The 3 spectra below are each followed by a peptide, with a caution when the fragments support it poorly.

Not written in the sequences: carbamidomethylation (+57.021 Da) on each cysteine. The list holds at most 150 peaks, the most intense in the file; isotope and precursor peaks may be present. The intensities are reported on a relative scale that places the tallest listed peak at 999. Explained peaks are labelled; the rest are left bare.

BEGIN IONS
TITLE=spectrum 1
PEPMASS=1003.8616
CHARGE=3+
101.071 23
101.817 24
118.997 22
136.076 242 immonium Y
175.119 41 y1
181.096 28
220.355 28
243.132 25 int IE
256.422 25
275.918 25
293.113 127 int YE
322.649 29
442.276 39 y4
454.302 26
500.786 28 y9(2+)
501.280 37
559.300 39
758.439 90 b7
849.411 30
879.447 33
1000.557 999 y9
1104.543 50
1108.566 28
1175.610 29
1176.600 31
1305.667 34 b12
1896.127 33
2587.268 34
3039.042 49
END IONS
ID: LGLPTLYAYDPTIEAYEVPNSLFGPLR - 0.60
Measured neutral mass: 3008.563 Da

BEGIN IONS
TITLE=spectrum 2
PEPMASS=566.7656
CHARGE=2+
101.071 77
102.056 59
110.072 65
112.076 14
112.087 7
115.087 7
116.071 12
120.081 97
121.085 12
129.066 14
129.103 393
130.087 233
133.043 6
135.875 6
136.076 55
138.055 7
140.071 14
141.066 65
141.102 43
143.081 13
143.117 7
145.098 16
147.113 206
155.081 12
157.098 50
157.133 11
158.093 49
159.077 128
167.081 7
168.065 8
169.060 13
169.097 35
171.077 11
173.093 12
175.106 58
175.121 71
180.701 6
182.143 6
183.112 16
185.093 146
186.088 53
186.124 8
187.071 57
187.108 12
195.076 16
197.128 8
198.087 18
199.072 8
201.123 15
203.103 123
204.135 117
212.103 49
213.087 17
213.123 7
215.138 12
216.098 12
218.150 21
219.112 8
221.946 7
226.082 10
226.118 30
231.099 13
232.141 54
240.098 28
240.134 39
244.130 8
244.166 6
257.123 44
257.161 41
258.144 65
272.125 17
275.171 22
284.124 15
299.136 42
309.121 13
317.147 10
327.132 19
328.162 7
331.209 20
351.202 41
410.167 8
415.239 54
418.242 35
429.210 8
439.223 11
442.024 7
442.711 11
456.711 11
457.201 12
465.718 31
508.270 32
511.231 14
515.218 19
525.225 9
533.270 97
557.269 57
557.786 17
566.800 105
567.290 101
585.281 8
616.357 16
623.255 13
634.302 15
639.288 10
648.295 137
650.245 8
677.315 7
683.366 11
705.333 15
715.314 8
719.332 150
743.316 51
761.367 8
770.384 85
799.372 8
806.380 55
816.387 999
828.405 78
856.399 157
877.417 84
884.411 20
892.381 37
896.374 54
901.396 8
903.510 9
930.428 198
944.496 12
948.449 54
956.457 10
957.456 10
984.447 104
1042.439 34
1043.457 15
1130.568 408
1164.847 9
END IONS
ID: no confident match
Measured neutral mass: 1131.517 Da

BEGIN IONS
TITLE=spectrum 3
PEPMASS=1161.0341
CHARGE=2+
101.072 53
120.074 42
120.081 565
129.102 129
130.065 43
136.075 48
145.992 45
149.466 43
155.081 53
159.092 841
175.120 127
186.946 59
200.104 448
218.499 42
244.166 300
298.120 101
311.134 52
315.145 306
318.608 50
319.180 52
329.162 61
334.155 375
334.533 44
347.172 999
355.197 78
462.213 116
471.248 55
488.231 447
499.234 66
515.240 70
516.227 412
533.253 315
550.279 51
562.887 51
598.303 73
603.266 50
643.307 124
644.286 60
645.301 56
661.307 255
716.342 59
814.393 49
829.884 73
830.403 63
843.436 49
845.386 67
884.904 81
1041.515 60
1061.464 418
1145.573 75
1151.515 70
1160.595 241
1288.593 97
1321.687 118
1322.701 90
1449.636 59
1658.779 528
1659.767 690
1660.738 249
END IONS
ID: none found
Measured neutral mass: 2320.054 Da

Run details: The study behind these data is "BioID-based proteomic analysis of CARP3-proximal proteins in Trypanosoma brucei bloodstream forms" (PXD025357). The sample is from Trypanosoma brucei. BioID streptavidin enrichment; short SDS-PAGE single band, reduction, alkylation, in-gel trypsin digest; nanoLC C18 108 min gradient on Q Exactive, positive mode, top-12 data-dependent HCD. Digestion enzyme: trypsin. Analysis was carried out on Q Exactive. Fragment m/z values are singly charged equivalents where a charge could be assigned, and as recorded otherwise.